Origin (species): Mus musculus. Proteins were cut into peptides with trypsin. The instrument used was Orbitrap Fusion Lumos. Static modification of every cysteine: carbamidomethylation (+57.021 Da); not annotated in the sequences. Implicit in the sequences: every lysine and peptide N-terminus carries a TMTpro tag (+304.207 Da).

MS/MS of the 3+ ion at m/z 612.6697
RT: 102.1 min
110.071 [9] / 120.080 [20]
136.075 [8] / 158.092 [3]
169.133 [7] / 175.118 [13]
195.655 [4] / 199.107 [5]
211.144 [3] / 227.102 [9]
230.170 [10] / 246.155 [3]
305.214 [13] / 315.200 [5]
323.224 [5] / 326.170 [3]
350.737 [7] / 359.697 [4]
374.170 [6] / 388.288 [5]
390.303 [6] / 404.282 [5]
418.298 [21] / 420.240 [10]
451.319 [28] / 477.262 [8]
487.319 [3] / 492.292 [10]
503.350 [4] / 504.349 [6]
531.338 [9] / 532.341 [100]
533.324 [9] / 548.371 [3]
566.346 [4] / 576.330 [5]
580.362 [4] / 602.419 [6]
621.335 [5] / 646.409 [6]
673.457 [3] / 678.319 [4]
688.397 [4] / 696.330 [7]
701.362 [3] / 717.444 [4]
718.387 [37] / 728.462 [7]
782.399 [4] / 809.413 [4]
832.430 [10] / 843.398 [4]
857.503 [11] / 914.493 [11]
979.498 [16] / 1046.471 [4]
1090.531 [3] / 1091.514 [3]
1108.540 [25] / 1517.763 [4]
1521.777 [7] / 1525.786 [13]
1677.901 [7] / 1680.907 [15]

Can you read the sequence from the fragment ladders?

The precursor at m/z 612.6697 with charge 3+ has a neutral mass of 1834.987 Da.

The y series is read from the C-terminus and starts from water plus a proton (19.018):
y1 175.118: +156.100 = R
y2 246.155: +71.037 = A
y4 492.292: +246.137 = perhaps F + V (order unknown)
y5 621.335: +129.043 = E
y6 718.387: +97.052 = P
y7 832.430: +114.043 = N
y8 979.498: +147.068 = F
y9 1108.540: +129.042 = E
Last y ion to MH+: 727.45 = an open gap

b ions, from the N-terminus, starting at a proton (1.007):
b1 418.298: +417.291 = L/I with the terminal +304.21
b2 532.341: +114.043 = N
b4 728.462: +196.121 = perhaps P + V (order unknown)
b5 857.503: +129.041 = E

Partial sequence: LN[196.121]EFNPE[246.137]AR. L = Leu or Ile.

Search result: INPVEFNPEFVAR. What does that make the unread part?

196.121: PV, 196.121 by calculation
246.137: FV, 246.137 by calculation
The whole peptide comes to 1834.990 Da, against 1834.987 measured.

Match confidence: secure
Peak annotations:
175.118: y1
246.155: y2
492.292: y4
621.335: y5
718.387: y6
359.697: y6^2+
832.430: y7
979.498: y8
1108.540: y9
418.298: b1
532.341: b2
728.462: b4
857.503: b5
158.092: y1-NH3
701.362: y6-NH3
1090.531: y9-H2O
1091.514: y9-NH3
390.303: a1
504.349: a2
199.107: internal PE-CO
227.102: internal PE
326.170: internal PVE
374.170: internal PEF
120.080: immonium F
305.214: intact tag